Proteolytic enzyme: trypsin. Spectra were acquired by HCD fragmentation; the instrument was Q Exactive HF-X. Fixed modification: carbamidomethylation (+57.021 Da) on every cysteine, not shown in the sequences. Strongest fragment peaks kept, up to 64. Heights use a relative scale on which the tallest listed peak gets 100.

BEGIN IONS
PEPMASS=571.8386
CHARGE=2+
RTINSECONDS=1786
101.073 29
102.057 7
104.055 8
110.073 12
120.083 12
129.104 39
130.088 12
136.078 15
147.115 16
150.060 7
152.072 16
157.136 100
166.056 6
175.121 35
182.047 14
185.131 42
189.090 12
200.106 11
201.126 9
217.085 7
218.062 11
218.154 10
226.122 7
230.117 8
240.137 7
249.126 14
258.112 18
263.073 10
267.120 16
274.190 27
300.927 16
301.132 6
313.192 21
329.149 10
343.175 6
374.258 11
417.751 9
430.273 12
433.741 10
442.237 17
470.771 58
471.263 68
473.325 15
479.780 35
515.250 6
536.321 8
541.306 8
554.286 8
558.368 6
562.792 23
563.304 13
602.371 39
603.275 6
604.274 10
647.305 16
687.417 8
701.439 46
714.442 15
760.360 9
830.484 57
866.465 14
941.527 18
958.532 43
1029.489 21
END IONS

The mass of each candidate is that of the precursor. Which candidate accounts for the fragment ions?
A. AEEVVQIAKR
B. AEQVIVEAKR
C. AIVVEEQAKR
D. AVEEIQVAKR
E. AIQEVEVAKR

The answer is E, AIQEVEVAKR.

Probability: 99%
Peak identities: y_1 (175.121), y_3 (374.258), y_4 (473.325), y_5 (602.371), y_6 (701.439), y_7 (830.484), y_8^2 (479.780), y_9^2 (536.321), b_2 (185.131), b_3 (313.192), b_4 (442.237), b_5 (541.306), y_8-NH3 (941.527), y_8-H2O^2 (470.771), y_8-NH3^2 (471.263), a_2 (157.136), int. QE-CO (230.117), int. QE (258.112), immonium Q (101.073), immonium E (102.057)